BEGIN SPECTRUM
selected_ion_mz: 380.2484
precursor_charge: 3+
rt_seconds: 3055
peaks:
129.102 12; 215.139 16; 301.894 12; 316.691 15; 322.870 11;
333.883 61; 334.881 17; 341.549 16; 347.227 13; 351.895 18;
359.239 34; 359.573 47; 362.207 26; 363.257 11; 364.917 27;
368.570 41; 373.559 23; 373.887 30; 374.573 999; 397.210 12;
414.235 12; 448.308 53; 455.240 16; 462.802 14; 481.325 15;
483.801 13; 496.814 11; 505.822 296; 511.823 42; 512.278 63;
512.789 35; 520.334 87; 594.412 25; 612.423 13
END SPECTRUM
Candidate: KDGLIIRKPV
Certainty: very strong
Mods: none
Mass error: -0.0 ppm
Protein: Large ribosomal subunit protein eL19 (RPL19, P84098)
Species: Homo sapiens
Stretches of unproven order: G3-L4, I6-K8, P9-V10
Explained peaks: y2 +PV (215.139); y5 +IRK (612.423); y6²⁺ +I (363.257); y8²⁺ +GL (448.308); y9²⁺ +D (505.822); b4 (414.235); b8²⁺ (462.802); y4-H2O (481.325); y9-H2O²⁺ (496.814); b4-NH3 (397.210); prec-NH3³⁺ (374.573)

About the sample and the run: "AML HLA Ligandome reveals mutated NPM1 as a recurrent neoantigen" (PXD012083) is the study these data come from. Sample source (organism): Homo sapiens. Was there a digestion step? No, the peptides were measured without protease treatment. Peptides were fragmented with CID.